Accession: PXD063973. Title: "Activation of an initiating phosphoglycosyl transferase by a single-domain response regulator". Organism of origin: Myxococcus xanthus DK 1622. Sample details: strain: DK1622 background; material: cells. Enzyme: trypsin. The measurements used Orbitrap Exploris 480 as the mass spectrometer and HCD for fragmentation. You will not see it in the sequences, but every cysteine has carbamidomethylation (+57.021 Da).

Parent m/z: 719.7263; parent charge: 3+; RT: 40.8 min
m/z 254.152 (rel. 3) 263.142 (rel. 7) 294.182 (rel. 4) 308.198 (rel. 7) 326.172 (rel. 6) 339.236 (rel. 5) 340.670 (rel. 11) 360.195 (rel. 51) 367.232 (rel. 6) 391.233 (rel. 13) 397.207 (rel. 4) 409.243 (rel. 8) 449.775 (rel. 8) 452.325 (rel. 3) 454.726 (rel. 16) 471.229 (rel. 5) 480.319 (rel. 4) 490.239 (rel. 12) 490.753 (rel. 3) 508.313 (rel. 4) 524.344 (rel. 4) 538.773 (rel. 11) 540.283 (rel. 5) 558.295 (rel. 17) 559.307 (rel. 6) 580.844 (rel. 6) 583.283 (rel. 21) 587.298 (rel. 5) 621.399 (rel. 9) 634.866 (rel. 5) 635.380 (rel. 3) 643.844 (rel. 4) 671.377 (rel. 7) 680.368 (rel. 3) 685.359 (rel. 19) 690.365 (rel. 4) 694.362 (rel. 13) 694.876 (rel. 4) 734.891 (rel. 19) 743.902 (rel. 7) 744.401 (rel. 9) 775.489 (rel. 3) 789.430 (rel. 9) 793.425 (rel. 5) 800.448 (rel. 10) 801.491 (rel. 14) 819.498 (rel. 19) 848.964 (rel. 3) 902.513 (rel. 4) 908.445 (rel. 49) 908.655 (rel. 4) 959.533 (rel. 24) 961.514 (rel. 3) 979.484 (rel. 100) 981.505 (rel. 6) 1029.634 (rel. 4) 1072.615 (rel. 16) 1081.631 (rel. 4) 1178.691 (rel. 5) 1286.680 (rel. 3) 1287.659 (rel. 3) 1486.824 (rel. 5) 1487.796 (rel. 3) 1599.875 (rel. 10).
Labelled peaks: 263.142: y2, 360.195: y3, 558.295: y5, 671.377: y6, 1081.631: y10, 1178.691: y11, 583.283: b5, 340.670: b6^2, 793.425: b7, 397.207: b7^2, 908.445: b8, 454.726: b8^2, 979.484: b9, 490.239: b9^2, 538.773: b10^2, 587.298: b11^2, 1286.680: b12, 643.844: b12^2, 694.362: b13^2, 743.902: b14^2, 1599.875: b15, 800.448: b15^2, 848.964: b16^2, 540.283: y5-18, 685.359: b13-18^2, 734.891: b14-18^2, 308.198: internal PPL, 326.172: internal PLD, 409.243: internal PPLT, 508.313: internal PPLTV, 524.344: internal PLTVL, 621.399: internal PPLTVL, 744.401: b14^2 isotope
Peptide call: RPEEAPLDAPPLTVLPTPLM - very strong, 99%
PTMs: none
Chemical formula: C98H161N23O29S
Share of listed intensity explained: 70%
Cleavages seen: 14 of 19
Order not fixed by the main ion series: R1-A5, L19-M20